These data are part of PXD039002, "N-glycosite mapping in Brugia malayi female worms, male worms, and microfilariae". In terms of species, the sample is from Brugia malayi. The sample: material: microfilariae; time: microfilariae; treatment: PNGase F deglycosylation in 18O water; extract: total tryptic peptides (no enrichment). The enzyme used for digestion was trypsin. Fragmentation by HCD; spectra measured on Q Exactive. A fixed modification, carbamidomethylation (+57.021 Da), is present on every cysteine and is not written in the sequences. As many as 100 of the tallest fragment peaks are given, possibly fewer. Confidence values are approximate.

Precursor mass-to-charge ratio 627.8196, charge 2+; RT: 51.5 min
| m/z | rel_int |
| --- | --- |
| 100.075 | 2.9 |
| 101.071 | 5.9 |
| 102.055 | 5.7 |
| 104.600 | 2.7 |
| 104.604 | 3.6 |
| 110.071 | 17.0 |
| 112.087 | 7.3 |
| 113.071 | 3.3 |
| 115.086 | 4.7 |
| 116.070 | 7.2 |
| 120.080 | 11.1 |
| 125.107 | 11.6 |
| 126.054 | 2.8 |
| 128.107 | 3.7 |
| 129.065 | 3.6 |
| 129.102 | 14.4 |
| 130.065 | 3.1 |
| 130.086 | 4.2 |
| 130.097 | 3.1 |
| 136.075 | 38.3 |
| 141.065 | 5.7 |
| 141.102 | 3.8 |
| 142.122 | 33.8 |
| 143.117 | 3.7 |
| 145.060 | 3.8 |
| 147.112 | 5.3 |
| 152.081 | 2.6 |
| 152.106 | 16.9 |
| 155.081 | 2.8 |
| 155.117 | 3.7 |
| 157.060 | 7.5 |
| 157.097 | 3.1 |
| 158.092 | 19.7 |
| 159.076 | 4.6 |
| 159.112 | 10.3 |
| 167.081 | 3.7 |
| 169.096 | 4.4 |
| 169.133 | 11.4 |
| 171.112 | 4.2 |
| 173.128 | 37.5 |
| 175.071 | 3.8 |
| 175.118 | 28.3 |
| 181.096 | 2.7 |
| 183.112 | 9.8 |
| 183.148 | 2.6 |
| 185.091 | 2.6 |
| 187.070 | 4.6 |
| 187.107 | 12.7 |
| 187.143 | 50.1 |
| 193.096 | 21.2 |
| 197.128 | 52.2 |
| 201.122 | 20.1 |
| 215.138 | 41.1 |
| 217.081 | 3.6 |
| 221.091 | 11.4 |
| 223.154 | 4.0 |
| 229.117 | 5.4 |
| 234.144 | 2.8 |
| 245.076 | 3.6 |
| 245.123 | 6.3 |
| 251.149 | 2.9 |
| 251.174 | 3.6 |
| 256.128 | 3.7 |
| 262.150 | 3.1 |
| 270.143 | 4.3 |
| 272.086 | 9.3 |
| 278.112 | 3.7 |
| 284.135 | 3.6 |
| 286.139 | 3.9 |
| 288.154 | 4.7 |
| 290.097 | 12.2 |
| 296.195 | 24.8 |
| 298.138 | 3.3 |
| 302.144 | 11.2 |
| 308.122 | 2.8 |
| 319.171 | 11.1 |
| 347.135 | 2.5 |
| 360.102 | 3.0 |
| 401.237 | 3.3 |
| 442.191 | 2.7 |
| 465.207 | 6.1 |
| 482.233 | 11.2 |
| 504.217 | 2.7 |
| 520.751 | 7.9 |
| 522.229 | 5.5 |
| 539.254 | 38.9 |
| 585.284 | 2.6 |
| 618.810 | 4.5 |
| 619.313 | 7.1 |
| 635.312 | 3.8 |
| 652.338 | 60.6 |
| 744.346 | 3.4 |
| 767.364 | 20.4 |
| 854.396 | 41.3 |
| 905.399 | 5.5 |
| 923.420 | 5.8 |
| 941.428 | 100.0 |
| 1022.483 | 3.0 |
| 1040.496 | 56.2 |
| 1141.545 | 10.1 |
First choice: LTVSSDLGYGSR - almost certain
PTMs: none | Molecular formula: C53H87N15O20 | Theoretical neutral mass: 1253.6252 Da | Intensity explained: 76% | Cleavages seen: 11 of 11 | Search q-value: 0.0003 | Observed mass: 1253.625 Da | Residues the ladder does not order: none
Marked peaks: y9 941.43, y6 652.34, y10 1040.50, b2-H2O 197.13, a2 187.14, y8 854.40, b2 215.14, y5 539.25, imm. Y 136.08, internal-TV-CO 173.13, y1 175.12, b3-H2O 296.20, internal-GY-CO 193.10, y7 767.36, internal-TV 201.12, y1-NH3 158.09, internal-VS 187.11, internal-SSD 290.10, internal-GY 221.09, y3-NH3 302.14, y4 482.23, y3 319.17, internal-VS-CO 159.11, y11 1141.55, internal-TV-H2O 183.11, internal-SSD-H2O 272.09, y10(2+) 520.75, internal-SS-H2O 157.06, imm. R-NH3 112.09, y2-NH3 245.12, y4-NH3 465.21, y9-H2O 923.42, y5-NH3 522.23, internal-DL 229.12, internal-TVS 288.15, p-H2O(2+) 618.81, internal-VS-H2O 169.10, internal-TVS-H2O 270.14, internal-LG 171.11, internal-DLG 286.14, internal-SS 175.07, internal-GS 145.06, y6-NH3 635.31, internal-LG-CO 143.12, internal-GYG 278.11, b4 401.24, y2 262.15, y10-H2O 1022.48, internal-YGS 308.12, b6-H2O 585.28